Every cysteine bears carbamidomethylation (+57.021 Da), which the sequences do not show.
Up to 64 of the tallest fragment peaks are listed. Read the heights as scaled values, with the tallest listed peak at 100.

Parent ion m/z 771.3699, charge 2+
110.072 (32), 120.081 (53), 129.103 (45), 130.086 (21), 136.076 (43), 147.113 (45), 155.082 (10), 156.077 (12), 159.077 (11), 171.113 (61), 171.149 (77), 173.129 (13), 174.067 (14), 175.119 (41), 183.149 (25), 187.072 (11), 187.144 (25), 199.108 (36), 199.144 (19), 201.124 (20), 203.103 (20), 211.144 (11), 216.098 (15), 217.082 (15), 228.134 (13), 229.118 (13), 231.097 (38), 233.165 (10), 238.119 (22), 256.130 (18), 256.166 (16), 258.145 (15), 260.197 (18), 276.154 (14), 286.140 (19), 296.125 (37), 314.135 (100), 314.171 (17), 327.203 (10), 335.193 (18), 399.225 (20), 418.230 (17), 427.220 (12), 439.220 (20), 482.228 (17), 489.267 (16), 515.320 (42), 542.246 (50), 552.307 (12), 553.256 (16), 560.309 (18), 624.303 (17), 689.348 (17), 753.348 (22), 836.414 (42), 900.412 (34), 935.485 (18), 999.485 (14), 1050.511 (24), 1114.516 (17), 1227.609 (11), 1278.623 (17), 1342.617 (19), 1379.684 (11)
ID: PTDLDVFEAAM[Oxidation]STK with an M+1 precursor
Confidence: 90%
Also possible: none found
Elemental formula: C66H105N15O25S
Share of listed intensity explained: 53%
Precursor neutral mass: 1540.725 Da (M+1 peak)
Order not shown by the fragments: P1-T2, S12-T13
Explained peaks:
  314.135 b_3
  171.113 a_2
  120.081 imm(F)
  542.246 b_5
  147.113 y_1
  129.103 y_1-H2O
  836.414 y_8-CH4SO
  296.125 b_3-H2O
  199.108 b_2
  900.412 y_8
  1050.511 y_10-CH4SO
  753.348 y_7
  130.086 y_1-NH3
  399.225 a_4
  1342.617 y_12
  286.140 a_3
  335.193 y_3
  935.485 y_9-CH4SO
  560.309 y_6-CH4SO
  418.230 y_4-CH4SO
  689.348 y_7-CH4SO
  624.303 y_6
  482.228 y_4
  1278.623 y_12-CH4SO
  1114.516 y_10
  489.267 y_5-CH4SO
  999.485 y_9
  427.220 b_4

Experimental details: Species in the dataset: Spodoptera frugiperda and Trichoplusia ni. Experimental condition: strain: Sf21; material: cells; extract: tryptic peptides, high pH reversed-phase prefractionated; method: MaxQuant Andromeda peak list, HCD FTMS. The protease here was trypsin. Fragment m/z values are singly charged equivalents where a charge could be assigned, and as recorded otherwise.